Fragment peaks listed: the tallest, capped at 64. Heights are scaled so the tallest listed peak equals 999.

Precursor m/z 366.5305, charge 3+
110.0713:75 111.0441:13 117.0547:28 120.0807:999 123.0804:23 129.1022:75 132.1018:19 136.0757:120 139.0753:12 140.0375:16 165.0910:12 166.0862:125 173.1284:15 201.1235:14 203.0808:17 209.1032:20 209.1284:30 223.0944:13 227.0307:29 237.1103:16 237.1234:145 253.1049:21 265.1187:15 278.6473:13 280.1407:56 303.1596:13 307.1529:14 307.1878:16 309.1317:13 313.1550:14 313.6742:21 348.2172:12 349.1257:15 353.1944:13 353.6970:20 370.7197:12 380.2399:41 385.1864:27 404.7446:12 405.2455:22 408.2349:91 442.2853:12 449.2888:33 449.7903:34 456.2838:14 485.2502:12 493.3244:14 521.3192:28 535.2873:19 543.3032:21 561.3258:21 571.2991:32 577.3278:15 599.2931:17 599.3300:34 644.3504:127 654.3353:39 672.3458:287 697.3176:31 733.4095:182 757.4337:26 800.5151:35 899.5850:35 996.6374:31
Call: TYKAAHIFF - firm, 99%
Mods: none
Precursor mass error: -0.8 ppm
Intensity explained: 63%
Backbone bonds with an ion: 5 of 8
Protein match: Syntaxin-binding protein 2 (STXBP2, Q15833)
Location: 98-106
Organism: Homo sapiens
Measured neutral mass: 1096.570 Da
Order not shown by the fragments: T1-Y2, K3-A5
Marked peaks: 110.0713 [imm. H] | 120.0807 [imm. F] | 136.0757 [imm. Y] | 166.0862 [y1] | 209.1032 [int(AH)] | 237.1234 [a2] | 265.1187 [b2] | 280.1407 [int(AAH)] | 313.1550 [y2] | 408.2349 [int(KAAH)] | 535.2873 [b5] | 644.3504 [a6] | 654.3353 [b6-H2O] | 672.3458 [b6]

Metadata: Taxon: Homo sapiens. Conditions of this sample: material: lung tumor tissue; clinical group: non-small cell lung carcinoma; extract: MHC class I immunoprecipitation (W6/32), eluted peptides. The peptides went into the measurement without being digested by a protease. The experiment used orbitrap as its mass spectrometer.